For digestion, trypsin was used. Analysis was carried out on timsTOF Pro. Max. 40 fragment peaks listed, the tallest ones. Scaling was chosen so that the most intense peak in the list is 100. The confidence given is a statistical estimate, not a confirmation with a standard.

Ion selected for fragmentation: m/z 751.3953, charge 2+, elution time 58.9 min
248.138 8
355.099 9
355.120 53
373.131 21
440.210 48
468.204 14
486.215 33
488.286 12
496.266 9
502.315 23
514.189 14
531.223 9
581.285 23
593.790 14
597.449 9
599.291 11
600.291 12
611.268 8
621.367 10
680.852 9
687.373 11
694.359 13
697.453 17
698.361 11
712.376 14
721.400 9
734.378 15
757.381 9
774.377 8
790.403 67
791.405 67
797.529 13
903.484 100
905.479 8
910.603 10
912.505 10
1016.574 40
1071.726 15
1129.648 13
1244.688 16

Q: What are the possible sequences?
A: EQDLLLC(cam)QLELK (0.99)

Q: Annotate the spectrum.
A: b3-H2O = 355.12, b3 = 373.13, b4-H2O = 468.20, b4 = 486.22, y4 = 502.32, b5-H2O = 581.29, b5 = 599.29, b6-H2O = 694.36, b6 = 712.38, y6 = 790.40, y6 M+1 = 791.41, y7 = 903.48, y8 = 1016.57, y9 = 1129.65, y10 = 1244.69

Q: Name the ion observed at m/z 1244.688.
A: m/z 1244.688 is identified as y10, representing the last 10 residues (DLLLCQLELK), charge 1+.

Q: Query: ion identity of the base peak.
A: The peak at m/z 903.484 comes from y7, that is, the last 7 residues (LCQLELK), charge 1+.